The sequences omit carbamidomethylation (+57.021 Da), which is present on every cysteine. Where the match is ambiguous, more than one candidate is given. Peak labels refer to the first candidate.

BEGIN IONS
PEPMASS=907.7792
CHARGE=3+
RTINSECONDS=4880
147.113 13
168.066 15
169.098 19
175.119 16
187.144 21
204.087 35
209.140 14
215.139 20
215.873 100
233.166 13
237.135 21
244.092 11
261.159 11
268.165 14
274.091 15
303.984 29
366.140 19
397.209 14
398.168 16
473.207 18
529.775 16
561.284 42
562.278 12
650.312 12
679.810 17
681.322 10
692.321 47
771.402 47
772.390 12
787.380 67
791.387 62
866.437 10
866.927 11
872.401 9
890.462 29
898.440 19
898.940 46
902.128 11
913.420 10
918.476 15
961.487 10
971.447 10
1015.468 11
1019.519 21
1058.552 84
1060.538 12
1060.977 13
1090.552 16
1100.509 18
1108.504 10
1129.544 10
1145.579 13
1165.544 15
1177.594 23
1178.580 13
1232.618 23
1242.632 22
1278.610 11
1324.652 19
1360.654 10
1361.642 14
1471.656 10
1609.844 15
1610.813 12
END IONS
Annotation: y1 175.119, a2 187.144, b2 215.139, internal PAV 268.165, y10 2+ 529.775, y5 561.284, b12-H2O 2+ 679.810, y6 692.321, y7 791.387, b16-NH3 2+ 872.401, y8 890.462, y9 961.487, y10 1058.552, b21 2+ 1129.544, y11 1145.579, y12 1232.618
ID: TITSQWKEEDASLSSPAVVMPTMGR
Match confidence: high
Elemental formula: C116H189N31O40S2 | Precursor mass error: +0.3 ppm | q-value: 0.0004 | From protein: Methylmalonate-semialdehyde/malonate-semialdehyde dehydrogenase [acylating], mitochondrial (ALDH6A1, Q07536) | Protein positions: 513-537 | Order not fixed by the main ion series: T1-I2, T3-L13, T22-G24

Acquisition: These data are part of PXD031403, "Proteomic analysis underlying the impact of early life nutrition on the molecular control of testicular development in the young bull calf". The sample was taken from Bos taurus. Proteins were digested with trypsin. Fragmentation was carried out by HCD, with Q Exactive as the instrument.